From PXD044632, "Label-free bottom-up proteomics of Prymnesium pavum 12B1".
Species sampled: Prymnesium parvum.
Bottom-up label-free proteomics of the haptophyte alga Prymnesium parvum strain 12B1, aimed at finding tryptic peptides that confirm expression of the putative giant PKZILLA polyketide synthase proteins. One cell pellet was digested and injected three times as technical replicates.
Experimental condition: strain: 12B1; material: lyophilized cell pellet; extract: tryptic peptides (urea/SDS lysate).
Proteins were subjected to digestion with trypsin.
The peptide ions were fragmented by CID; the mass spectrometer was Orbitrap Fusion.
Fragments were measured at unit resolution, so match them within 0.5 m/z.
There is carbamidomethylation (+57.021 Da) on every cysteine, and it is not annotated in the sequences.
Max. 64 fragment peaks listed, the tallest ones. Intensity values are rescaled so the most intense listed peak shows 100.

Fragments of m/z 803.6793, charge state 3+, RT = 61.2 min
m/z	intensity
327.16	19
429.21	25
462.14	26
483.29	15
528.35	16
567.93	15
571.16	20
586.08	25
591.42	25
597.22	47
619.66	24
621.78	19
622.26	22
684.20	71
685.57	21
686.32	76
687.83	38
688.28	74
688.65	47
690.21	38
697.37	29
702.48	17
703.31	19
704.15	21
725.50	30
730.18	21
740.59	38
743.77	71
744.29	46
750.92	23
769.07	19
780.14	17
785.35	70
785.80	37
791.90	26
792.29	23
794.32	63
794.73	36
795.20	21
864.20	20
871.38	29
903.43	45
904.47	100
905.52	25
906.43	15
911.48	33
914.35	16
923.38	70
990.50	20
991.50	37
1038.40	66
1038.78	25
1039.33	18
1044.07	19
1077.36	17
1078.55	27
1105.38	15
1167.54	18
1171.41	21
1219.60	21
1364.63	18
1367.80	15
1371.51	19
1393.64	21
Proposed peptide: AMVAGAHSSVMEAEDPTQDGDYK
Assignment confidence: 90%
Modifications: none
Molecular formula: C99H153N27O39S2
Error: -4.1 ppm
Intensity explained: 36%
Species: Prymnesium parvum
Precursor neutral mass: 2408.016 Da
Order taken from the database: M2-V3, A4-G5, A6-V10, T17-Q18, D19-K23
Peak assignments: 597.22 y5 | 923.38 y8 | 1038.40 y9 | 1167.54 y10 | 619.66 y11++ | 684.20 y12++ | 990.50 y18++ | 703.31 y20+++ | 780.14 y22+++ | 911.48 b10 | 1171.41 b12 | 622.26 b13++ | 1371.51 b14 | 686.32 b14++ | 743.77 b15++ | 792.29 b16++ | 483.29 b6-H2O | 794.32 b9-H2O | 725.50 y6 or b8